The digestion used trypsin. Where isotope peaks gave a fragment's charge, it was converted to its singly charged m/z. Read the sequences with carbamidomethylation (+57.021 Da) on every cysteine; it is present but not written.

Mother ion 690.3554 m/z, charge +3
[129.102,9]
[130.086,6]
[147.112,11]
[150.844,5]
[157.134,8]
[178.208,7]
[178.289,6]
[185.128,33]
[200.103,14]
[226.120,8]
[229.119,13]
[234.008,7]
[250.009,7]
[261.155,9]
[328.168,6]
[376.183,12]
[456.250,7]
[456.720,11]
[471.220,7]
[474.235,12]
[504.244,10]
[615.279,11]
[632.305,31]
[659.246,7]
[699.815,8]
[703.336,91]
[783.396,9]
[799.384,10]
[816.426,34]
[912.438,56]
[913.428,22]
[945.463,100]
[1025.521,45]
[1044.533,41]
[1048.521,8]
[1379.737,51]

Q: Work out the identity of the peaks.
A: 147.11 (y1); 261.16 (y2); 376.18 (y3); 504.24 (y4); 632.31 (y5); 703.34 (y6); 816.43 (y7); 945.46 (y8); 1044.53 (y9); 185.13 (b2); 456.25 (b5); 783.40 (b8); 912.44 (b9); 1025.52 (b10); 129.10 (y1-H2O); 130.09 (y1-NH3); 615.28 (y5-NH3); 799.38 (y7-NH3); 157.13 (a2); 200.10 (int AQ); 229.12 (int VE)

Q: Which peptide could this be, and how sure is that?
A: LAAEAQAQELVELAQQDNK
Probability correct: 0.99

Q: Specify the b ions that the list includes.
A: b2, b5, b8, b9 and b10.

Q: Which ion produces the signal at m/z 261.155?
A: The ion y2 accounts for m/z 261.155: the last 2 residues (NK), charge 1+.